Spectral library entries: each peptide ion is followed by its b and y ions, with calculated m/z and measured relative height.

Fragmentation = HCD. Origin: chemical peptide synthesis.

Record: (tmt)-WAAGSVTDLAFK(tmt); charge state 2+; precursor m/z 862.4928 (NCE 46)
376.276[61] [y1]
416.250[100] [b1]
487.287[72] [b2]
523.344[40] [y2]
558.324[37] [b3]
594.381[23] [y3]
615.345[35] [b4]
702.377[42] [b5]
707.465[22] [y4]
801.446[10] [b6]
822.492[6] [y5]
902.493[6] [b7]
923.540[5] [y6]
1017.520[39] [b8]
1022.608[1] [y7]
1109.640[1] [y8]
1130.604[5] [b9]
1166.662[1] [y9]
1201.641[2] [b10]
1237.699[1] [y10]

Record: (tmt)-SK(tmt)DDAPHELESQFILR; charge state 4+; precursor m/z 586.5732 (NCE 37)
175.119[9] [y1]
288.203[4] [y2]
395.247[9] [b3²⁺]
401.287[4] [y3]
403.892[27] [b7³⁺]
446.907[34] [b8³⁺]
452.761[55] [b4²⁺]
484.601[6] [b9³⁺]
488.279[100] [b5²⁺]
527.616[7] [b10³⁺]
536.806[25] [b6²⁺]
548.355[8] [y4]
556.626[3] [b11³⁺]
599.312[2] [b12³⁺]
605.335[14] [b7²⁺]
636.341[2] [y10²⁺]
669.856[6] [b8²⁺]
676.414[4] [y5]
726.398[1] [b9²⁺]
763.446[16] [y6]
892.489[14] [y7]
904.514[1] [b4]
975.551[1] [b5]
1005.573[12] [y8]
1134.615[6] [y9]
1271.674[1] [y10]

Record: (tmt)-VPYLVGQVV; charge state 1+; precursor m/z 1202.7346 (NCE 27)
329.239[74] [b1]
426.291[4] [b2]
501.303[6] [y5]
589.355[27] [b3]
614.387[6] [y6]
702.439[58] [b4]
801.507[94] [b5]
858.529[20] [b6]
874.503[100] [y8]
986.587[56] [b7]
1085.656[63] [b8]

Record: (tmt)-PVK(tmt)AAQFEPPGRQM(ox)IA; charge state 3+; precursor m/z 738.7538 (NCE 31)
203.139[1] [y2]
392.278[5] [b3²⁺]
394.708[1] [y7²⁺]
426.291[2] [b2]
427.797[8] [b4²⁺]
443.234[14] [y8²⁺]
463.315[18] [b5²⁺]
527.345[31] [b6²⁺]
600.879[20] [b7²⁺]
665.400[100] [b8²⁺]
713.927[11] [b9²⁺]
788.408[5] [y7]
790.964[1] [b11²⁺]
854.586[1] [b4]
869.014[2] [b12²⁺]
885.461[27] [y8]
894.985[1] [y14²⁺]
925.624[1] [b5]
1014.504[4] [y9]
1053.682[1] [b6]
1161.572[3] [y10]
1289.631[2] [y11]
1329.793[4] [b8]

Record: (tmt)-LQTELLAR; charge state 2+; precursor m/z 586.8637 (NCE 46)
175.119[88] [y1]
246.156[13] [y2]
343.254[33] [b1]
359.240[9] [y3]
471.313[33] [b2]
472.324[29] [y4]
572.361[28] [b3]
601.367[5] [y5]
701.403[100] [b4]
702.414[26] [y6]
814.487[31] [b5]
830.473[9] [y7]
927.571[4] [b6]

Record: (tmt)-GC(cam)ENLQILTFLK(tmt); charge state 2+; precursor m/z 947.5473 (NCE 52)
287.192[42] [b1]
376.276[32] [y1]
447.222[46] [b2]
489.360[9] [y2]
576.265[52] [b3]
636.428[4] [y3]
690.308[100] [b4]
737.476[2] [y4]
803.392[25] [b5]
850.560[1] [y5]
931.451[20] [b6]
1044.535[2] [b7]

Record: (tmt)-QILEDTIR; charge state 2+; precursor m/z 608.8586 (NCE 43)
175.119[100] [y1]
288.203[13] [y2]
358.229[99] [b1]
389.251[65] [y3]
471.313[65] [b2]
504.278[16] [y4]
584.397[30] [b3]
633.320[4] [y5]
713.440[19] [b4]
746.404[6] [y6]
828.466[41] [b5]
859.488[7] [y7]
929.514[4] [b6]

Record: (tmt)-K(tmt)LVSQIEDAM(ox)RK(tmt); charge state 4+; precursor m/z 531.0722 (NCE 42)
266.692[13] [y2²⁺]
294.218[35] [b1²⁺]
350.760[52] [b2²⁺]
375.728[19] [y4²⁺]
376.276[43] [y1]
400.294[48] [b3²⁺]
433.242[2] [y5²⁺]
443.810[37] [b4²⁺]
507.839[100] [b5²⁺]
564.381[30] [b6²⁺]
587.428[7] [b1]
628.903[22] [b7²⁺]
686.416[63] [b8²⁺]
700.512[4] [b2]
721.935[7] [b9²⁺]
750.449[4] [y4]
799.581[4] [b3]
873.503[13] [b11²⁺]
886.613[2] [b4]
1014.671[4] [b5]

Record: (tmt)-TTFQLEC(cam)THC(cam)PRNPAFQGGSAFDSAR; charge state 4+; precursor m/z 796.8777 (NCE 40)
175.119[57] [y1]
246.156[5] [y2]
331.218[16] [b1]
333.188[77] [y3]
432.266[35] [b2]
448.215[15] [y4]
579.334[59] [b3]
595.283[20] [y5]
625.633[18] [b13³⁺]
657.984[9] [b14³⁺]
666.321[21] [y6]
674.332[12] [b9²⁺]
681.663[17] [b15³⁺]
707.393[100] [b4]
753.353[11] [y7]
810.374[17] [y8]
820.477[38] [b5]
839.408[31] [y16²⁺]
867.396[72] [y9]
880.924[7] [b12²⁺]
919.424[23] [y17²⁺]
937.946[15] [b13²⁺]
949.519[36] [b6]
987.953[23] [y18²⁺]
995.454[19] [y10]
1021.991[14] [b15²⁺]
1038.477[10] [y19²⁺]
1095.525[6] [b16²⁺]
1109.550[16] [b7]
1118.492[12] [y20²⁺]
1142.522[22] [y11]
1183.013[11] [y21²⁺]
1210.598[14] [b8]
1213.560[9] [y12]
1310.612[13] [y13]
1347.656[7] [b9]
1424.655[6] [y14]

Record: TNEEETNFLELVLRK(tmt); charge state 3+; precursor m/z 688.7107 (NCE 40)
216.098[100] [b2]
345.140[28] [b3]
372.768[4] [y4²⁺]
376.276[87] [y1]
429.310[32] [y5²⁺]
493.832[25] [y6²⁺]
532.377[6] [y2]
550.374[34] [y7²⁺]
623.908[40] [y8²⁺]
645.461[9] [y3]
680.929[43] [y9²⁺]
731.453[81] [y10²⁺]
744.529[11] [y4]
795.974[57] [y11²⁺]
857.613[17] [y5]
860.496[30] [y12²⁺]
925.017[21] [y13²⁺]
986.656[21] [y6]
1099.740[26] [y7]
1246.808[9] [y8]
1360.851[9] [y9]
1461.899[4] [y10]

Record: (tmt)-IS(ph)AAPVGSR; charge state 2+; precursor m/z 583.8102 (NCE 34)
175.119[83] [y1]
262.151[9] [y2]
319.172[22] [y3]
343.254[81] [b1]
418.241[3] [y4]
510.253[23] [b2]
515.294[100] [y5]
581.290[17] [b3]
586.331[42] [y6]
652.327[64] [b4]
657.368[92] [y7]
824.366[8] [y8]
848.448[7] [b6]
905.469[6] [b7]
992.502[3] [b8]

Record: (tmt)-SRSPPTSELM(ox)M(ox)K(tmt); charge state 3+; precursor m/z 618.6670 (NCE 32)
237.155[13] [b2²⁺]
262.159[4] [y2²⁺]
280.671[20] [b3²⁺]
335.677[14] [y3²⁺]
376.276[38] [y1]
377.724[6] [b5²⁺]
392.219[13] [y4²⁺]
428.248[10] [b6²⁺]
471.764[13] [b7²⁺]
473.303[8] [b2]
523.311[40] [y2]
536.285[100] [b8²⁺]
560.335[17] [b3]
592.827[80] [b9²⁺]
647.833[12] [y9²⁺]
666.345[32] [b10²⁺]
670.347[21] [y3]
739.863[6] [b11²⁺]
783.431[10] [y4]
855.489[4] [b6]
942.521[4] [b7]
999.505[3] [y6]
1071.563[22] [b8]
1184.647[7] [b9]
1294.658[3] [y9]

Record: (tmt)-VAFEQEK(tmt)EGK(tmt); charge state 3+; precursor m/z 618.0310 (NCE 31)
329.239[87] [b1]
376.276[18] [y1]
400.276[43] [b2]
433.297[47] [y2]
460.302[90] [y4²⁺]
524.824[16] [y5²⁺]
547.344[17] [b3]
562.340[33] [y3]
588.853[60] [y6²⁺]
645.877[27] [b7²⁺]
653.374[23] [y7²⁺]
676.387[38] [b4]
710.398[37] [b8²⁺]
726.909[29] [y8²⁺]
762.427[100] [y9²⁺]
804.445[8] [b5]
933.488[20] [b6]